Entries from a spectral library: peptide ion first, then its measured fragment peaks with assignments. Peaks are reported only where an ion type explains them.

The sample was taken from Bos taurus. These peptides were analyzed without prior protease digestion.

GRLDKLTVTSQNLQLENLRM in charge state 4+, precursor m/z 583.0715
101.071 3 imm. Q
102.055 3 imm. E
215.139 2 internal LT
242.149 3 internal LQ
243.133 2 internal LE
306.158 3 y(2)
357.213 2 internal LDK
388.210 2 y(6)(2+)
419.242 3 y(3)
442.268 3 b(8)(2+)
443.233 3 y(7)-H2O(2+)
452.237 2 y(7)(2+)
483.787 3 b(9)-H2O(2+)
492.794 3 b(9)(2+)
527.305 2 b(10)-H2O(2+)
533.285 16 y(4)
644.319 3 y(5)-H2O
662.327 33 y(5)
757.401 4 y(6)-H2O
775.411 57 y(6)
883.527 6 b(8)
886.439 11 y(7)-NH3
903.469 36 y(7)
984.583 2 b(9)
1071.614 11 b(10)
1199.669 29 b(11)
1296.695 13 b(12)-NH3
1313.713 100 b(12)
1398.807 8 a(13)
1409.778 5 b(13)-NH3
1426.797 33 b(13)
1554.855 17 b(14)
Estimated probability: 99%